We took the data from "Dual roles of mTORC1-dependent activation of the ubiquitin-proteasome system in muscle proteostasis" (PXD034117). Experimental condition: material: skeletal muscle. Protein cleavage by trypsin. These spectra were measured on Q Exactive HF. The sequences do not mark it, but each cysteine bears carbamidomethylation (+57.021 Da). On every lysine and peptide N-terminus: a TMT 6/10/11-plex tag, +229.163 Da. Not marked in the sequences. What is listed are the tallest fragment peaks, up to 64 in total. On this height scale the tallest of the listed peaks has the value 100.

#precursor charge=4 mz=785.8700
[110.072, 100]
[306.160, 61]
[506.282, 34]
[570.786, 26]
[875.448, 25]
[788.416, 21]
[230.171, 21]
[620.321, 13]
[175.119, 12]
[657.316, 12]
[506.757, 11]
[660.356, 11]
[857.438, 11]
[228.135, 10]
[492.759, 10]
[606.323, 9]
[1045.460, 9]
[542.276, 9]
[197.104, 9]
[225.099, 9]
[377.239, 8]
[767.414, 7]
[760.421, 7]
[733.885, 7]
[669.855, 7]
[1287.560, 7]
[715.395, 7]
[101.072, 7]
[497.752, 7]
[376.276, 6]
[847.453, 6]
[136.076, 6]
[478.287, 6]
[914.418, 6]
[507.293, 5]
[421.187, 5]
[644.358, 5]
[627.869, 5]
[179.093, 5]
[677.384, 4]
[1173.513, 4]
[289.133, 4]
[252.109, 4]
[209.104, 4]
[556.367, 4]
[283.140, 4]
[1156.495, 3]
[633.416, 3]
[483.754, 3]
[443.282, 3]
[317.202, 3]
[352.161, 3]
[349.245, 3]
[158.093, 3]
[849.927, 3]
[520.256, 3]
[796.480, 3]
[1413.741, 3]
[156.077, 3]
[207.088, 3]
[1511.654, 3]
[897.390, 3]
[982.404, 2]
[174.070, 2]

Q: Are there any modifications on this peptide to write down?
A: None.

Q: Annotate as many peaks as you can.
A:
175.12 → y1
306.16 → y2
421.19 → y3
520.26 → y4
657.32 → y5
914.42 → y7
1045.46 → y8
1173.51 → y9
1287.56 → y10
1511.65 → y12
377.24 → b1
506.28 → b2
660.36 → b4
788.42 → b5
875.45 → b6
506.76 → b7^2
542.28 → b8^2
570.79 → b9^2
620.32 → b10^2
669.86 → b11^2
733.89 → b12^2
158.09 → y1-NH3
289.13 → y2-NH3
897.39 → y7-NH3
1156.50 → y9-NH3
857.44 → b6-H2O
497.75 → b7-H2O^2
849.93 → b14-H2O^2
349.25 → a1
478.29 → a2
760.42 → a5
847.45 → a6
197.10 → internal-SH-CO
207.09 → internal-SH-H2O
209.10 → internal-HA
225.10 → internal-SH
228.14 → internal-VQ
252.11 → internal-HN
283.14 → internal-PGQ
352.16 → internal-HVD
101.07 → Imm-Q
110.07 → Imm-H
136.08 → Imm-Y
230.17 → whole tag

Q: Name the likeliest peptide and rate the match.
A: FEPGQSHAGVVQYSHNQMQEHVDMR
ID confidence: 0.90
Lower-ranked matches: n/a

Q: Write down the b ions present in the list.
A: b1, b2, b4, b5, b6, b7, b8, b9, b10, b11 and b12.

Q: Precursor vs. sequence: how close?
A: That is an error of -1.5 ppm, since the calculated m/z is 785.8712.